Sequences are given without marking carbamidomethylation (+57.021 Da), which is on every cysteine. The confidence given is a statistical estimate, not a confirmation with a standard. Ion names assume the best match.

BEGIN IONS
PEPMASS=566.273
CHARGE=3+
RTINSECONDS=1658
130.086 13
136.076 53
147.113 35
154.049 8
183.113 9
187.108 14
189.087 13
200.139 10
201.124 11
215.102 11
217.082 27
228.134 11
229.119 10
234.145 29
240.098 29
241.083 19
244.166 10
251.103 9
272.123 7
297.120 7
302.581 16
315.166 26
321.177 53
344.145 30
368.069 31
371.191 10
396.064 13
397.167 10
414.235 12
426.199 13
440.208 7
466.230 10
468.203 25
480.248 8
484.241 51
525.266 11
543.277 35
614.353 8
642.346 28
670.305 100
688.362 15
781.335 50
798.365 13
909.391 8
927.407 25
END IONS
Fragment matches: 147.113 is y1+ +K; 234.145 is y2+ +S; 321.177 is y3+ +S; 484.241 is y4+ +Y; 670.305 is y6+ +GE; 798.365 is y7+ +Q; 927.407 is y8+ +E; 200.139 is b2+ +AK; 315.166 is b3+ +D; 414.235 is b4+ +V; 543.277 is b5+ +E; 642.346 is b6+ +V; 130.086 is y1-NH3+; 466.230 is y4-H2O+; 781.335 is y7-NH3+; 909.391 is y8-H2O+; 183.113 is b2-NH3+; 525.266 is b5-H2O+; 614.353 is a6+; 187.108 is internal-DV-CO; 201.124 is internal-VE-CO; 215.102 is internal-DV; 228.134 is internal-VQ; 229.119 is internal-VE; 251.103 is internal-YS; 344.145 is internal-DVE; 136.076 is imm(Y)
Possible identities:
#1 AKDVEVQEQGEYSSK [99%]
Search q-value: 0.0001

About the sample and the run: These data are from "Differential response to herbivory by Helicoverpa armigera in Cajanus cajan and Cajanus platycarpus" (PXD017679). Derived from Cajanus cajan. Leaf protein extraction, FASP digestion with trypsin, C18 stage-tip cleanup, LC-MS/MS on Q Exactive HF. Sample conditions: material: leaf. Protein cleavage by trypsin. Note that the instrument was Q Exactive HF.